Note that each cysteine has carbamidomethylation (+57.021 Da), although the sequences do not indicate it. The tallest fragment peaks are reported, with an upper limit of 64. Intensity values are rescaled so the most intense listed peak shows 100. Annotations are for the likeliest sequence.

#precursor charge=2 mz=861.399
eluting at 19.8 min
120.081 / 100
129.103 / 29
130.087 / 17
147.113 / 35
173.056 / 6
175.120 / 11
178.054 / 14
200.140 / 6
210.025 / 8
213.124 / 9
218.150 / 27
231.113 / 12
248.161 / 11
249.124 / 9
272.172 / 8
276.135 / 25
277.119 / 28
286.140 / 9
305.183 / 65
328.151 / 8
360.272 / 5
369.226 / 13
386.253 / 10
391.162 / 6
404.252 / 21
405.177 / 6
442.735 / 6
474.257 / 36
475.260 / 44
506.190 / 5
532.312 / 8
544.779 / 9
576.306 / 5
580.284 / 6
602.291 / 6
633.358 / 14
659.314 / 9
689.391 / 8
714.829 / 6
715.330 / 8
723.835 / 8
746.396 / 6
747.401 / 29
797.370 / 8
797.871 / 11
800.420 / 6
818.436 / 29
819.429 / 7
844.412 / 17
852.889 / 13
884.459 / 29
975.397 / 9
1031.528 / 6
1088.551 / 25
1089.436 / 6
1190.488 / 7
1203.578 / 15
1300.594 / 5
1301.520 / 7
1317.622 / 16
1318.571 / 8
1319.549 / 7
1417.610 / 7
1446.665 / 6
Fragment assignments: 120.081 = F immonium; 129.103 = y1-H2O; 130.087 = y1-NH3; 147.113 = y1; 173.056 = int DG; 200.140 = y2-H2O; 218.150 = y2; 249.124 = int FE-CO; 276.135 = b3; 277.119 = int FE; 305.183 = y3; 391.162 = int FEN; 404.252 = y4; 405.177 = b4; 442.735 = y8^2; 506.190 = int FEND; 532.312 = y5; 544.779 = y10^2; 602.291 = y11^2; 633.358 = y6; 659.314 = y12^2; 714.829 = y13-H2O^2; 715.330 = y13-H2O^2 M+1; 723.835 = y13^2; 747.401 = y7; 797.370 = y14^2; 797.871 = y14^2 M+1; 852.889 = p-NH3^2; 884.459 = y8; 975.397 = b9; 1031.528 = y9; 1088.551 = y10; 1089.436 = b10; 1190.488 = b11; 1203.578 = y11; 1300.594 = y12-NH3; 1301.520 = b12-NH3; 1317.622 = y12; 1417.610 = b13; 1446.665 = y13
Rank 1: GAFENDGFHNTQVSAK (confidence 0.99)
Mods: none | Calculated mass: 1720.7805 Da | Intensity explained: 69% | Bond coverage: 14 of 15 | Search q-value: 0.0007 | Species: Candidatus Nitrospira | Observed mass: 1720.783 Da | Stretches of unproven order: G1-A2

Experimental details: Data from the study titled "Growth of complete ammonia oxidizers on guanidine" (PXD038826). Sampled organism(s): Candidatus Nitrospira inopinata. The proteins had been digested by trypsin. Instrument = Q Exactive HF; fragmentation = HCD.